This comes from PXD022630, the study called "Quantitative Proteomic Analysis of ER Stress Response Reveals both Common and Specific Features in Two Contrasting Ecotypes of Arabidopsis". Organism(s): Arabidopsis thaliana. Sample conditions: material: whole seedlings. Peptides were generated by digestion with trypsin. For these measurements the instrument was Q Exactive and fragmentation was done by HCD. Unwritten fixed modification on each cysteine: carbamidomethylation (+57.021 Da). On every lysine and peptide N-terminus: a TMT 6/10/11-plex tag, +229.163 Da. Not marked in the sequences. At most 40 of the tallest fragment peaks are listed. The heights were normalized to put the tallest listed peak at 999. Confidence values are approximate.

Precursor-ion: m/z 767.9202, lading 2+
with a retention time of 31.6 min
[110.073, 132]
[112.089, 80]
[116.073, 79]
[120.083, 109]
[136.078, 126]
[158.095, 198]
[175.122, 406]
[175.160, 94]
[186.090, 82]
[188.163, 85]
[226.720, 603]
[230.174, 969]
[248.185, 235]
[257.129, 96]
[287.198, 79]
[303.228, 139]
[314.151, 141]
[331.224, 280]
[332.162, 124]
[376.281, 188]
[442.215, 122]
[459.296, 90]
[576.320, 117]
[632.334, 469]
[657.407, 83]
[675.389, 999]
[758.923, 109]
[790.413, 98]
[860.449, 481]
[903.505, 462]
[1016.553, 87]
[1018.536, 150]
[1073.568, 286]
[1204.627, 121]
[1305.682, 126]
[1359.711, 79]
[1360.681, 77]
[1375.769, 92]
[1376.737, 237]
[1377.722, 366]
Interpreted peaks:
y_7 675.389
whole tag 230.174
b_5 860.449
b_3 632.334
y_9 903.505
y_1 175.122
b_8 1073.568
b_1 331.224
y_1-NH3 158.095
y_10 1018.536
a_1 303.228
y_3-NH3 332.162
y_11 1204.627
y_6 576.320
precursor-H2O++ 758.923
y_8 790.413
b_7 1016.553
immonium R-NH3 112.089
Match: TWDLDVGGLSSR [very high]
Modifications: only the fixed ones
Matched intensity: 63%
Cleavages seen: 9 of 11
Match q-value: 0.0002
Observed mass: 1533.826 Da
Residues whose order the peaks leave open: L9-S11